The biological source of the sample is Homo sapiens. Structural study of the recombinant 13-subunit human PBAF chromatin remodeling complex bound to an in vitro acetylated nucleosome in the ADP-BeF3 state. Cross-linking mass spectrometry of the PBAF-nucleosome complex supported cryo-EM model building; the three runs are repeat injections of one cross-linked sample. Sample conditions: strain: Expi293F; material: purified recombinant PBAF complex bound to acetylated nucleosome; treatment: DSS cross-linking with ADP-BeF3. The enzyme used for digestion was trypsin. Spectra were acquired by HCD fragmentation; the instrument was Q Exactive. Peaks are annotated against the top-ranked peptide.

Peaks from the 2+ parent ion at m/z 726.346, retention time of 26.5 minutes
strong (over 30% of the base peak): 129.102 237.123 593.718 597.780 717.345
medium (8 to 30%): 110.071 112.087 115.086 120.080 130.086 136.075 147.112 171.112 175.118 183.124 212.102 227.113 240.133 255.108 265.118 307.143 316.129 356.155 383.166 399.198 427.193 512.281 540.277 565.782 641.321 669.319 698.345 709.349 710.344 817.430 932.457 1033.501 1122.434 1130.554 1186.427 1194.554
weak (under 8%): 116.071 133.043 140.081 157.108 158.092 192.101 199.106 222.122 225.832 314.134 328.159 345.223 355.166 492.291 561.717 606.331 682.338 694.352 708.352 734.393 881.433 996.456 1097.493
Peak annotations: 175.118 [y_1 +R], 345.223 [y_3 +GL], 492.291 [y_4 +F], 606.331 [y_5 +N], 734.393 [y_6 +Q], 881.433 [y_7 +M[Oxidation]], 996.456 [y_8 +D], 1097.493 [y_9 +T], 1194.554 [y_10 +P], 597.780 [y_10++], 157.108 [y_1-H2O], 158.092 [y_1-NH3], 817.430 [y_7-CH4SO], 932.457 [y_8-CH4SO], 1033.501 [y_9-CH4SO], 1130.554 [y_10-CH4SO], 565.782 [y_10-CH4SO++], 240.133 [b_2-H2O], 694.352 [precursor-CH4SO++], 717.345 [precursor-H2O++], 314.134 [PTD internal], 112.087 [R-NH3 immonium], 120.080 [F immonium]
Best hit: EKPTDM[Oxidation]QNFGLR (0.99)
Modifications: oxidation on M6
Elemental formula: C61H98N18O21S
Calculated monoisotopic mass: 1450.6875 Da
Backbone bonds with an ion: 9 of 11
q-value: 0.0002
Source protein: SWI/SNF complex subunit SMARCC2 (SMARCC2, Q8TAQ2)